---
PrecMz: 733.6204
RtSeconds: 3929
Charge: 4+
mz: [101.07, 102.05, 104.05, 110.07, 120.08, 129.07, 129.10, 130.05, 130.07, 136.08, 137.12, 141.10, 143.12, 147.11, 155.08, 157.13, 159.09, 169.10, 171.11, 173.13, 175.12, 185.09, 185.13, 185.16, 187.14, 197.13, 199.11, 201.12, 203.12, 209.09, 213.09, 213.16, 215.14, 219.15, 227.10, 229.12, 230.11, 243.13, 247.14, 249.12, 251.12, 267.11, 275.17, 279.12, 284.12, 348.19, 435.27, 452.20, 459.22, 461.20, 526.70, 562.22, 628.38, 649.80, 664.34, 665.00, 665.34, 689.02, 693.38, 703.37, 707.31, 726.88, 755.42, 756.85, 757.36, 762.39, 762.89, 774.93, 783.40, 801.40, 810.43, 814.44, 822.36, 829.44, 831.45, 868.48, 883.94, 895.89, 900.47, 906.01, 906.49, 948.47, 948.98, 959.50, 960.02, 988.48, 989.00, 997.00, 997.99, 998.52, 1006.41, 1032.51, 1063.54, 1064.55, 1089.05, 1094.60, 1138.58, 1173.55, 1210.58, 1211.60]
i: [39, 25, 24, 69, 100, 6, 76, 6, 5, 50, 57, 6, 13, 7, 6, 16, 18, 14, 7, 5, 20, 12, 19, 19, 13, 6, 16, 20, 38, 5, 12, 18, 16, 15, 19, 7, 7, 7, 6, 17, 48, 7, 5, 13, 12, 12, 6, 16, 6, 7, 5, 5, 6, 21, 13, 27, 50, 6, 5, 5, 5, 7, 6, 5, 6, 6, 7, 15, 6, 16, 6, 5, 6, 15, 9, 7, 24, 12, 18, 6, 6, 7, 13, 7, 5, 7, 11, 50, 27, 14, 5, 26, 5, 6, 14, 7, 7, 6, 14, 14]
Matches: {"FMQTFVLAPEGSVANKFYVHNDIFR with an M+1 precursor": "90%"}
PTMs: none; Share of listed intensity explained: 47%; Species: Homo sapiens; Observed mass: 2930.452 Da (M+1 peak); Order not fixed by the main ion series: F1-M2, Q3-F5, G11-V13, N15-K16, N21-D22, I23-F24
Annotation: 101.07 (imm. Q); 102.05 (imm. E); 104.05 (imm. M); 110.07 (imm. H); 120.08 (imm. F); 136.08 (imm. Y); 175.12 (y1); 251.12 (a2); 279.12 (b2); 284.12 (int(PEG)); 348.19 (int(TFV)); 435.27 (y3); 664.34 (y5); 665.00 (y17+++); 665.34 (y17+++ M+1); 726.88 (y11++); 762.39 (y12++); 762.89 (y12++ M+1); 783.40 (y6-H2O); 801.40 (y6); 883.94 (y15++); 900.47 (y7); 948.47 (y16++); 988.48 (y17-NH3++); 997.00 (y17++); 1032.51 (y18++); 1063.54 (y8); 1089.05 (y19++); 1138.58 (y20++); 1210.58 (y9); 1211.60 (y9 M+1)

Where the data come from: The sample is from Homo sapiens. The study combines limited proteolysis with SILAC to find proteins whose conformation differs between the non-tumorigenic breast epithelial cell line MCF-10A and the breast cancer cell line MCF-7. Lysates from the two labelled cell lines were mixed and digested either with proteinase K then trypsin, or with trypsin alone. MCF-7 versus MCF-7 mixes served as a null control. Experimental condition: material: cell lysate; method: SILAC, Q Exactive; silac pair: MCF-10A vs MCF-7. For digestion, trypsin was used. The experiment used HCD for fragmentation.